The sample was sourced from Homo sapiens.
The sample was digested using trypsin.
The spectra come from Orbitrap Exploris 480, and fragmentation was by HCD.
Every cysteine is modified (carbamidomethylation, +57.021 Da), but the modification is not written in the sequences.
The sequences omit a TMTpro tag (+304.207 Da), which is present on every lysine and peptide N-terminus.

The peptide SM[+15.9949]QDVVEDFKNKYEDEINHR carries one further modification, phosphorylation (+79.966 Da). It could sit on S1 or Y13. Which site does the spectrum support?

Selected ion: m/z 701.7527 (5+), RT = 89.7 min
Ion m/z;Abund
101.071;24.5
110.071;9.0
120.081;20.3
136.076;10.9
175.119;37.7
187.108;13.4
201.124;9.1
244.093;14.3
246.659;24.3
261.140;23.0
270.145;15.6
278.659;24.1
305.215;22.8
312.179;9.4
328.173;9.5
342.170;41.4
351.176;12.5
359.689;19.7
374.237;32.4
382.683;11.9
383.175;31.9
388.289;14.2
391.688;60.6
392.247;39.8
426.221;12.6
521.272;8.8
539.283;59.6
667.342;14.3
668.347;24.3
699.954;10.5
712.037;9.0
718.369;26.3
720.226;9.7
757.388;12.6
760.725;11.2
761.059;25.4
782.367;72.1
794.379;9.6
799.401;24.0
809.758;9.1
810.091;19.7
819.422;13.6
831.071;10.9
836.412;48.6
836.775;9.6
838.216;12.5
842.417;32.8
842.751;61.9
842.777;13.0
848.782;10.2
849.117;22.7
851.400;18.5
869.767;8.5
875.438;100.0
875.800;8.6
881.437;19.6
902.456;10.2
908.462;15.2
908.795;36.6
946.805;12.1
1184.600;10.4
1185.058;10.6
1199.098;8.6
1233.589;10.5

b2 at 539.283, b4 at 782.367 and y15+++ at 875.438 can be matched with the modification on Y13, but not with it on S1. The modification is assigned to Y13: SM[+15.9949]QDVVEDFKNKY[+79.9663]EDEINHR.

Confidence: 99%
Peaks accounted for:
101.071: Imm-Q
110.071: Imm-H
120.081: Imm-F
136.076: Imm-Y
175.119: y1
244.093: int(QD)
305.215: tag ion
312.179: y2
392.247: b1
426.221: y3
521.272: b2-H2O
539.283: b2
667.342: b3
668.347: y5
712.037: y11+++
718.369: b4-CH4SO
761.059: y12+++
782.367: b4
794.379: y9++
799.401: y13+++
842.417: y14+++
842.751: y14+++ isotope
851.400: y10++
875.438: y15+++
881.437: b5
908.462: y16+++
908.795: y16+++ isotope
946.805: y17+++